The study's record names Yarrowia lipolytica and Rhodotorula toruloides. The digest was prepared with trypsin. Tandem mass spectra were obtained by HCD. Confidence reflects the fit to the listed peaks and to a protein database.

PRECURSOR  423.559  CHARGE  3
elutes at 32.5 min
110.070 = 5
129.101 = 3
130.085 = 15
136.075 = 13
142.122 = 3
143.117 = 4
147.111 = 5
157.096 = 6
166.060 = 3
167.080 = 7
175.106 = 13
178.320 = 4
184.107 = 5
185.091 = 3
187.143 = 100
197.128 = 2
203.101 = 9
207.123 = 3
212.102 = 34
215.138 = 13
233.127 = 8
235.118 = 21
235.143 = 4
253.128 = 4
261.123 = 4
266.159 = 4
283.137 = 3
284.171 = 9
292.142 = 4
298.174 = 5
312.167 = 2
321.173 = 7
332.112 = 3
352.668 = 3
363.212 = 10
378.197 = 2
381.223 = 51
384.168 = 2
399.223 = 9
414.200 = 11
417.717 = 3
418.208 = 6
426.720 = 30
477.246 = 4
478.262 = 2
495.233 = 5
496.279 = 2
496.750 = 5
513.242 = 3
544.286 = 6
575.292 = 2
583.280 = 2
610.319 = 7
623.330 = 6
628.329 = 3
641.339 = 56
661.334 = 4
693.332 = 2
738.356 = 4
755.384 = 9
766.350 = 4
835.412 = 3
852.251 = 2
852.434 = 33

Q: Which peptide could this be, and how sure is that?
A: TLTTPNPYPHK - 0.99

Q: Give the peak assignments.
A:
187.143: a2
641.339: y5
381.223: y3
212.102: internal-PN
852.434: y7
426.720: y7²⁺
235.118: internal-PH
130.085: y1-NH3
215.138: b2
136.075: imm Y
175.106: internal-TT-CO
414.200: internal-TTPN
363.212: y3-H2O
284.171: y2
755.384: y6
399.223: b4-H2O
203.101: internal-TT
233.127: internal-PY-CO
321.173: y5²⁺
610.319: b6-H2O
418.208: y7-NH3²⁺
544.286: y4
184.107: internal-PN-CO
147.111: y1
298.174: b3-H2O
110.070: imm H
495.233: internal-PYPH
266.159: y2-H2O
477.246: y8²⁺
261.123: internal-PY
738.356: y6-NH3
628.329: b6
185.091: internal-TT-H2O
129.101: y1-H2O
207.123: internal-PH-CO
835.412: y7-NH3
378.197: y6²⁺
496.279: b5-H2O
197.128: b2-H2O

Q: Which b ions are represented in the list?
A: b2 and b6.

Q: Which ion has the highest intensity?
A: The peak at m/z 187.143 is assigned to a2, which represents the first 2 residues (TL), charge 1+, minus CO.

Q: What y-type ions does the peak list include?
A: y1, y2, y3, y4, y5, y6, y7 and y8.

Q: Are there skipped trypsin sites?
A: No missed cleavages.